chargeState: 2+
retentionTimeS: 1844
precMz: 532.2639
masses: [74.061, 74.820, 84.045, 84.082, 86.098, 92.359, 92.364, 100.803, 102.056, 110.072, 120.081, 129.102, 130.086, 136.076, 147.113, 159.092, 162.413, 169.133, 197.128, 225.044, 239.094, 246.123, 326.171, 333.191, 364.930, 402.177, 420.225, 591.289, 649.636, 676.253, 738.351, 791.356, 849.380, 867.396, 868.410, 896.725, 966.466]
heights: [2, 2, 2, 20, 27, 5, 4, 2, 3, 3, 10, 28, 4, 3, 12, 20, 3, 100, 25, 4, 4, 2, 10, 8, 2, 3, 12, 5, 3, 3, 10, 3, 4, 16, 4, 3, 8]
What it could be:
1) PVEFGNSWK | 99%
Share of listed intensity explained: 79% | Bonds covered: 7 of 8 | Measured neutral mass: 1062.513 Da
Peak identities:
* 169.133 = a2
* 129.102 = y1-18
* 197.128 = b2
* 84.082 = imm K-17
* 159.092 = imm W
* 867.396 = y7
* 147.113 = y1
* 420.225 = y3
* 738.351 = y6
* 120.081 = imm F
* 326.171 = b3
* 966.466 = y8
* 333.191 = y2
* 591.289 = y5
* 849.380 = y7-18
* 130.086 = y1-17
* 102.056 = imm E
* 84.045 = imm E-18

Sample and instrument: Organism: Salmo salar. The sample: material: skin mucus; time: 7 weeks of feeding. Proteolytic enzyme: trypsin. Data were collected with HCD fragmentation on Q Exactive.